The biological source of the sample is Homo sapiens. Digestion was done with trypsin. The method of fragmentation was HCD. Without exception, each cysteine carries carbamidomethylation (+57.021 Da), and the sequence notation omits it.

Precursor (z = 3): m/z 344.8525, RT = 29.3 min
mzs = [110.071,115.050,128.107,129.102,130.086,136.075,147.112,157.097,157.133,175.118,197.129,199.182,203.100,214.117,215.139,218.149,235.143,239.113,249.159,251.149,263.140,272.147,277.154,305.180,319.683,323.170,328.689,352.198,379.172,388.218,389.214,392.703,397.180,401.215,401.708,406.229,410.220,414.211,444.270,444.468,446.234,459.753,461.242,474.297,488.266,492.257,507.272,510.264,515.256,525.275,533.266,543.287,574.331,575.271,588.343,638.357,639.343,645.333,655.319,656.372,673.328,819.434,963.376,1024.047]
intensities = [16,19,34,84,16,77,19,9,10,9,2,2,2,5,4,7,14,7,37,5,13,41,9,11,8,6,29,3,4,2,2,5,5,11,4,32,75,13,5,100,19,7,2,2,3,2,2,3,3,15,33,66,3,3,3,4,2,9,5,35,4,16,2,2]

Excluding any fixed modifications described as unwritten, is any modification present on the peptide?
No, nothing to report.

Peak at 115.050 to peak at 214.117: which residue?
Subtraction gives 99.067, which matches the residue mass of valine (V) (99.068).

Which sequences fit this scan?
1. GGVYLHTSAK, very strong

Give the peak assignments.
110.071 H immonium
115.050 b2
129.102 y1-H2O
130.086 y1-NH3
136.075 Y immonium
147.112 y1
157.097 int(GV)
214.117 b3
218.149 y2
239.113 int(HT)
249.159 int(YL-CO)
251.149 int(LH)
263.140 y5-H2O++
272.147 y5++
277.154 int(YL)
305.180 y3
319.683 y6-H2O++
328.689 y6++
352.198 int(LHT)
388.218 y4-H2O
397.180 int(HTSA)
401.215 y7-H2O++
401.708 y7-NH3++
406.229 y4
410.220 y7++
414.211 int(YLH)
459.753 y8++
488.266 y9++
515.256 int(YLHT)
525.275 y5-H2O
543.287 y5
638.357 y6-H2O
639.343 y6-NH3
656.372 y6
819.434 y7

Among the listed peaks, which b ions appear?
b2 and b3.

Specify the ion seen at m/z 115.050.
It is b2 at m/z 115.050: the first 2 residues (GG), charge 1+.

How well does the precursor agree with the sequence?
Calc. m/z 344.8539, error -4.2 ppm.

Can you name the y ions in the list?
y1, y2, y3, y4, y5, y6, y7, y8 and y9.